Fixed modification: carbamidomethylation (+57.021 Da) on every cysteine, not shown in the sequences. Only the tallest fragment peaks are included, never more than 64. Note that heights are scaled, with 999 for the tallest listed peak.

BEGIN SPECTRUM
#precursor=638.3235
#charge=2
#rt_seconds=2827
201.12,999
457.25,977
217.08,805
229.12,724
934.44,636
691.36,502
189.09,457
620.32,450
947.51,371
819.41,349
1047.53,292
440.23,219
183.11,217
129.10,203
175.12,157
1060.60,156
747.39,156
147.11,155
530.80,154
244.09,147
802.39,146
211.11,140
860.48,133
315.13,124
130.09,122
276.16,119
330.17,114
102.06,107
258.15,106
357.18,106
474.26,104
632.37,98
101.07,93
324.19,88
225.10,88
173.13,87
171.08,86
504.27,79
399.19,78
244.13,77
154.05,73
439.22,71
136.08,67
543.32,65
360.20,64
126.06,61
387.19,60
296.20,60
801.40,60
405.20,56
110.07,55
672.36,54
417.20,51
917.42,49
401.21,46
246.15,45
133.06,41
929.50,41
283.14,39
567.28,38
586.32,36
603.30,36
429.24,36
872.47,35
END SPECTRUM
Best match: EVIDQAYPGQR, almost certain
Modifications: none | Molecular formula: C55H86N16O19 | Theoretical neutral mass: 1274.6255 Da | Explained intensity: 58% | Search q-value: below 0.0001 | Neutral mass: 1274.632 Da
Peak identities:
mz,ion
101.07,imm. Q
102.06,a1
136.08,imm. Y
175.12,y1
201.12,a2
211.11,b2-18
229.12,b2
244.09,int(DQ)
283.14,int(PGQ)
315.13,int(DQA)
324.19,b3-18
357.18,int(IDQ)
360.20,y3
439.22,b4-18
440.23,y4-17
457.25,y4
567.28,b5-18
603.30,y5-17
620.32,y5
691.36,y6
802.39,y7-17
819.41,y7
917.42,y8-17
934.44,y8
1047.53,y9
Probably mixed in: SELSLDKVEEK (2+), giving y1 147.11, b2 217.08, y2 276.16, b3 330.17, y3 405.20, b4 417.20, y4 504.27, y5 632.37, y6 747.39, y7 860.48, b8 872.47, y8 947.51, y9 1060.60

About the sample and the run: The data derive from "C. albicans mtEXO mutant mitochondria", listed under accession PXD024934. The sample originates from Candida albicans. The sample: material: isolated mitochondria; extract: FASP trypsin digest. Proteolysis was carried out with trypsin. Instrument used: LTQ Orbitrap Elite. Fragmentation used: HCD.